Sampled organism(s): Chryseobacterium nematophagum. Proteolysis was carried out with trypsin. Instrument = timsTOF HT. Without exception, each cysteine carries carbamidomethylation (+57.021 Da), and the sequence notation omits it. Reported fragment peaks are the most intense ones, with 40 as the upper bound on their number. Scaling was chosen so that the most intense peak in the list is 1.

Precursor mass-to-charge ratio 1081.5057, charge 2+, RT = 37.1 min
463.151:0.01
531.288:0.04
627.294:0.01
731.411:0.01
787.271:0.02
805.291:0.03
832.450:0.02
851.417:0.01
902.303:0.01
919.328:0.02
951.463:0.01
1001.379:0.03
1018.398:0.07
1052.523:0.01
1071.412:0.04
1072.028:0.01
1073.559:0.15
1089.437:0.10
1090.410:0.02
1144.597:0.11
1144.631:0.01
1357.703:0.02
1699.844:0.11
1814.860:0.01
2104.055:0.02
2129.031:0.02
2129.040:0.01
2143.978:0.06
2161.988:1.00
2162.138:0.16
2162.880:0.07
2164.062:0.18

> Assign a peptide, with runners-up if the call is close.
{"EMSDPNMNVAPGSTSLGVEAR": "secure, 99%"}

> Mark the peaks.
- 2161.988: precursor
- 1073.559: y11
- 1699.844: y17
- 1144.597: y12
- 1089.437: b10
- 1018.398: b9
- 1071.412: b10-H2O
- 531.288: y5
- 1001.379: b9-NH3
- 805.291: b7
- 1357.703: y14
- 787.271: b7-H2O
- 919.328: b8
- 832.450: y8
- 902.303: b8-NH3
- 627.294: internal-PNMNVA
- 951.463: y19(2+)
- 731.411: y7
- 463.151: b4
- 1814.860: y18

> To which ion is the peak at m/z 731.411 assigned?
Peak m/z 731.411 -> y7: the last 7 residues (SLGVEAR), charge 1+.